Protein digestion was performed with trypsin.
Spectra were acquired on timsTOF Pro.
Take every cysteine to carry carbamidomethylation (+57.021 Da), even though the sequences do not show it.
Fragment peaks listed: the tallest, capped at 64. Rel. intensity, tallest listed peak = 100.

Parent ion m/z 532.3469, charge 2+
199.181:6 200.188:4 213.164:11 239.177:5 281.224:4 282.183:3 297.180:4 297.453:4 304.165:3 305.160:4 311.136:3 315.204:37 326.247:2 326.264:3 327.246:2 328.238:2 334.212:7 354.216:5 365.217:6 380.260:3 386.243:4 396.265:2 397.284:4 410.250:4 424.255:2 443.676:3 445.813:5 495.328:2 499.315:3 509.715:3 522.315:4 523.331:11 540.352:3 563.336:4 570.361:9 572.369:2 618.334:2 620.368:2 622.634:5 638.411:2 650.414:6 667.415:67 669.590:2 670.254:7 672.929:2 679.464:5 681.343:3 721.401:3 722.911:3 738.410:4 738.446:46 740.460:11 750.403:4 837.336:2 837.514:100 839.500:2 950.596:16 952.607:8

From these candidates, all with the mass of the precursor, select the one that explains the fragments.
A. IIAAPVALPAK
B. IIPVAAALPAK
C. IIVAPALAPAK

C, namely IIVAPALAPAK.

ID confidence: confident, 99%
Annotation: 837.51 = y9; 667.42 = y7; 738.45 = y8; 315.20 = y3; 950.60 = y10; 570.36 = y6; 334.21 = y7^2; 199.18 = a2; 397.28 = b4; 386.24 = y4; 282.18 = internal PAL; 499.32 = y5; 326.25 = b3